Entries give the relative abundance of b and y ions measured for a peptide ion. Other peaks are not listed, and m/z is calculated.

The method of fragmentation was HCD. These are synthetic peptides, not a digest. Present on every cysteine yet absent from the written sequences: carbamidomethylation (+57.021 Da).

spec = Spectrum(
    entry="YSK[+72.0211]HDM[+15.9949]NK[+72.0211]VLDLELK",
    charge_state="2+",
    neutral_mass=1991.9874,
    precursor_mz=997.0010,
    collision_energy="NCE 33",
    mz=np.array([147.113,251.103,260.197,389.239,451.219,502.324,582.753,588.278,617.350,632.287,703.305,730.435,746.343,771.895,829.503,850.340,871.953,964.383,1029.619,1143.662,1164.499,1263.567,1290.697,1405.724,1491.678,1542.783,1604.762,1733.805]),
    intensity=np.array([60.4,10.6,100.0,30.0,15.0,54.1,41.0,22.5,37.9,24.9,30.6,38.6,23.2,24.1,23.2,10.2,17.0,12.1,9.1,16.0,28.2,21.5,11.2,16.5,30.8,10.8,10.6,14.0]),
    assignment=["y1","b2","y2","y3","b3","y4","b8++","b4","y5","b9++","b5","y6","b11++","y12++","y7","b6","y13++","b7","y8","y9","b8","b9","y10","y11","b11","y12","b12","b13"]
)

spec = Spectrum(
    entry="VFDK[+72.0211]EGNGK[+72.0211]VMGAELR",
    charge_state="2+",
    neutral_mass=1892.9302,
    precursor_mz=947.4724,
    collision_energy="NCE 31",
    mz=np.array([175.119,247.144,288.203,362.171,488.283,545.304,562.287,602.311,691.330,748.351,766.891,775.413,975.529,1032.551,1146.594,1203.615,1332.658,1532.774]),
    intensity=np.array([100.0,24.9,77.2,15.5,14.4,70.1,17.1,4.1,6.1,5.5,1.9,77.0,23.6,55.5,16.8,85.1,55.9,15.1]),
    assignment=["y1","b2","y2","b3","y4","y5","b4","y11++","b5","b6","y13++","y7","y8","y9","y10","y11","y12","y13"]
)

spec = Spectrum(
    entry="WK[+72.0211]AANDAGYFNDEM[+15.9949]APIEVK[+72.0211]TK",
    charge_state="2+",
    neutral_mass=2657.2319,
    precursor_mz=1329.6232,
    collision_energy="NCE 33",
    mz=np.array([147.113,248.160,387.203,448.277,458.240,529.277,547.345,676.388,758.347,886.524,957.562,1104.597,1233.640,1348.667,1462.709,1609.778]),
    intensity=np.array([9.4,20.7,64.3,82.1,59.3,8.8,36.9,35.3,6.7,100.0,24.7,11.8,6.3,11.8,7.5,6.6]),
    assignment=["y1","y2","b2","y3","b3","b4","y4","y5","b6","y7","y8","y9","y10","y11","y12","y13"]
)

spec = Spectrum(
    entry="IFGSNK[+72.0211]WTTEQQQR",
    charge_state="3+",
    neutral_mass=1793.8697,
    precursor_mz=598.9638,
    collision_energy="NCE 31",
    mz=np.array([175.119,261.160,303.178,318.181,405.213,431.236,445.720,453.229,538.760,559.295,688.337,719.372,739.355,789.385,841.400,890.433,1076.512]),
    intensity=np.array([90.9,36.5,22.1,17.5,19.0,43.5,4.8,2.1,5.5,69.0,66.8,47.6,1.8,100.0,19.1,97.6,15.9]),
    assignment=["y1","b2","y2","b3","b4","y3","y7++","b7++","y8++","y4","y5","b6","y11++","y6","y13++","y7","y8"]
)

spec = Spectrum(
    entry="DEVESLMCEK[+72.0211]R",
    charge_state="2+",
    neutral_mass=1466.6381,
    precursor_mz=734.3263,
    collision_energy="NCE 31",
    mz=np.array([175.119,245.077,344.145,375.235,473.188,504.278,560.220,562.757,676.813,804.344,908.433,995.465]),
    intensity=np.array([18.0,100.0,22.7,12.9,4.8,9.3,3.3,2.7,1.1,1.0,1.2,0.2]),
    assignment=["y1","b2","b3","y2","b4","y3","b5","y8++","y10++","b7","y6","y7"]
)

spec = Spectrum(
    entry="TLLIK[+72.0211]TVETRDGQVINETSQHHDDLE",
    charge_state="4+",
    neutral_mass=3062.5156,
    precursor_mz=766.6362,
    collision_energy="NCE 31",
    mz=np.array([148.060,215.139,261.145,328.223,376.171,441.307,490.707,541.231,605.752,612.938,628.257,661.697,662.774,664.972,698.654,719.316,724.390,742.471,764.422,765.316,767.076,768.850,808.374,861.390,875.079,893.375,912.774,950.469,980.407,996.954,1047.478,1071.630,1081.454,1111.999,1161.533,1210.497,1212.057,1218.640,1312.115,1324.540,1342.758,1368.657,1437.624,1527.838]),
    intensity=np.array([13.5,100.0,6.9,33.3,2.1,2.8,2.9,1.4,2.7,0.2,7.5,2.6,6.1,1.1,0.2,9.2,1.6,1.5,0.6,6.8,2.3,1.1,5.8,0.2,21.3,3.4,16.5,6.7,2.3,4.1,5.9,0.2,9.7,2.4,5.0,7.3,17.2,0.5,8.5,11.3,0.5,0.9,2.0,0.4]),
    assignment=["y1","b2","y2","b3","y3","b4","y8++","y9++","y10++","y16+++","y5","b17+++","y11++","y17+++","y18+++","y12++","b19+++","b6","b13++","y6","b20+++","y13++","y21+++","y15++","y22+++","y7","y23+++","y24+++","y8","y17++","y18++","b9","y9","y19++","y20++","y10","y21++","b21++","y22++","y11","b11","y23++","y12","b13"]
)

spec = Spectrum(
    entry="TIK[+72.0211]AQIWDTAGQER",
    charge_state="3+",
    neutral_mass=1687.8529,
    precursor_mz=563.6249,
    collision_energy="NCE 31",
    mz=np.array([175.119,208.131,215.139,280.643,304.162,307.679,331.167,415.255,432.220,457.261,486.292,489.242,560.279,565.298,614.351,629.327,661.326,727.435,776.353,913.514,962.433,1075.517]),
    intensity=np.array([60.1,5.2,22.1,3.6,13.6,5.6,8.7,40.9,10.5,4.4,26.2,100.0,46.3,2.6,42.0,1.4,85.5,26.6,68.3,0.6,29.3,5.5]),
    assignment=["y1","b3++","b2","y5++","y2","b5++","y6++","b3","y3","b7++","b4","y4","y5","b9++","b5","b11++","y6","b6","y7","b7","y8","y9"]
)

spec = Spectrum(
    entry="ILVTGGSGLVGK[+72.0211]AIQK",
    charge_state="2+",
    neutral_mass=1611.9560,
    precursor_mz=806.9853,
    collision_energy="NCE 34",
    mz=np.array([147.113,227.175,275.171,326.244,388.255,427.292,459.293,541.334,659.409,685.388,716.430,798.472,815.499,928.583,985.604,1072.636,1129.658,1186.679,1287.727,1386.795]),
    intensity=np.array([8.9,100.0,11.8,9.7,10.7,4.4,27.0,2.7,6.7,5.8,57.6,4.8,34.3,7.4,21.5,9.6,17.1,40.1,46.6,16.9]),
    assignment=["y1","b2","y2","b3","y3","b4","y4","b6","y5","b8","y6","b9","y7","y8","y9","y10","y11","y12","y13","y14"]
)

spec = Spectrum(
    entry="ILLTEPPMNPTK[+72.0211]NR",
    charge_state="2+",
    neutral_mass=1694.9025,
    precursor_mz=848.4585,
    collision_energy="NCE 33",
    mz=np.array([175.119,227.175,340.259,441.307,515.261,563.787,687.378,801.421,1029.515,1126.567,1356.658,1469.742]),
    intensity=np.array([10.2,26.0,2.4,2.3,5.8,57.7,13.1,6.3,15.1,100.0,11.7,5.6]),
    assignment=["y1","b2","b3","b4","y8++","y9++","y5","y6","y8","y9","y11","y12"]
)